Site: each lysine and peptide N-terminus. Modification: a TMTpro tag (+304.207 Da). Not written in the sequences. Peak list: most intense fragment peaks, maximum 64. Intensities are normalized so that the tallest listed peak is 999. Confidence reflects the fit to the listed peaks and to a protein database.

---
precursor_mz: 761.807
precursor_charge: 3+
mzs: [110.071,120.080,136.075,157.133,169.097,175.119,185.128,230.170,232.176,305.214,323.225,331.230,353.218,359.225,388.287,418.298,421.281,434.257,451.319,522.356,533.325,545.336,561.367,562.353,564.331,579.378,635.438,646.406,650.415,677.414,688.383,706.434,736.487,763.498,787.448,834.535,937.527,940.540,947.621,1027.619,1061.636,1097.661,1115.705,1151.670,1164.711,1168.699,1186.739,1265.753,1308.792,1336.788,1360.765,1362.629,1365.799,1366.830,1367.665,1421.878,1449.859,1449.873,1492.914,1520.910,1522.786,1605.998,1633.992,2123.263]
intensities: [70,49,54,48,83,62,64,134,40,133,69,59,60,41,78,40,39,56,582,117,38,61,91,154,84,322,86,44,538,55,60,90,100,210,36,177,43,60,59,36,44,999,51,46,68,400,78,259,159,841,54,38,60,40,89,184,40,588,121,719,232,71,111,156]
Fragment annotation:
mz,ion
451.319,y1
579.378,y2
650.415,y3
763.498,y4
834.535,y5
947.621,y6
1115.705,y8
1186.739,y9
1097.661,b7
1168.699,b8
1265.753,b9
1336.788,b10
1449.873,b11
1520.910,b12
1633.992,b13
561.367,y2-H2O
545.336,b2-NH3
1151.670,b8-NH3
1308.792,a10
1421.878,a11
1492.914,a12
1605.998,a13
157.133,int AL-CO
169.097,int AP
185.128,int AL
353.218,int APAL
421.281,int PPII
305.214,cleaved tag
Leading candidate: TRPPIIDAPALALAQK
Match confidence: high
PTMs: only the fixed ones
Elemental formula: C92[13C]14H181N23[15N]4O27
Calculated mass: 2282.3971 Da
Bonds covered: 9 of 15
Source protein: Multifunctional protein CAD (Cad, B2RQC6)
Location: 1506-1521
Species: Mus musculus
Specificity: one end was not made by the enzyme
Residues whose order the peaks leave open: T1-D7

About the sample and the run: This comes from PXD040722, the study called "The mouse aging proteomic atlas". Species of origin: Mus musculus. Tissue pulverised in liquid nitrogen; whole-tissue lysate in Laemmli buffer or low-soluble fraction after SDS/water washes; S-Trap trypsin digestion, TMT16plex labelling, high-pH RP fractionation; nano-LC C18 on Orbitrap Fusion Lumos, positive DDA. The digesting enzyme was trypsin. Instrument = Orbitrap Fusion Lumos.